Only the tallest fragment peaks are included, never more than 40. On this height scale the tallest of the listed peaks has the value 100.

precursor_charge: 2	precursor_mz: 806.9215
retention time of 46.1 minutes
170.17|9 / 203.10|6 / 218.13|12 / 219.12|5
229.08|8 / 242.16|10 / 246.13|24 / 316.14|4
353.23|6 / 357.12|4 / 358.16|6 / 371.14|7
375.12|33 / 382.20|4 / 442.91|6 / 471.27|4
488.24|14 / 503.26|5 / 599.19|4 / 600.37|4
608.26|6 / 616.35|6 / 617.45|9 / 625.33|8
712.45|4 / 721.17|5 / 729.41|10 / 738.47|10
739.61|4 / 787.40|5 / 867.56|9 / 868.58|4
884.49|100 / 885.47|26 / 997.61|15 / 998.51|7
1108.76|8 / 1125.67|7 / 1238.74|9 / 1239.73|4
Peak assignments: y4 = 503.26, y5 +N = 617.45, y7 +GI = 787.40, y8 +P = 884.49, y8++ = 442.91, y9 +I = 997.61, y10 +Q = 1125.67, y11 +L = 1238.74, b2 +NM = 246.13, b3 +E = 375.12, b4 +L = 488.24, b5 +Q = 616.35, b6 +I = 729.41, y2-H2O = 242.16, y8-NH3 = 867.56, b2-NH3 = 229.08, b3-H2O = 357.12, b3-NH3 = 358.16, b4-NH3 = 471.27, b5-NH3 = 599.19, a2 = 218.13, y8-NH3 isotope = 868.58, y8 isotope = 885.47, y9 isotope = 998.51, y11 isotope = 1239.73
Call: NMELQIPGINNEIK
Est. probability: 0.99
Alternative assignments: none found
PTMs: none | Elemental formula: C69H117N19O23S | Monoisotopic mass: 1611.8290 Da | Mass error: -0.4 ppm | Organism: Ruminiclostridium cellulolyticum

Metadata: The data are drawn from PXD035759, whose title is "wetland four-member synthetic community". Conditions of this sample: organism: Ruminiclostridium cellulolyticum + Desulfovibrio vulgaris + Methanospirillum hungatei + Methanosaeta concilii; strain: H10 + Hildenborough + JF-1 + GP6; material: cells (quad-culture cell pellet); medium: modified VM medium with 10 g/L cellulose. Peptides were generated by digestion with trypsin. These are HCD spectra acquired on LTQ Orbitrap Elite. Fragment m/z values are accurate only to about 0.5.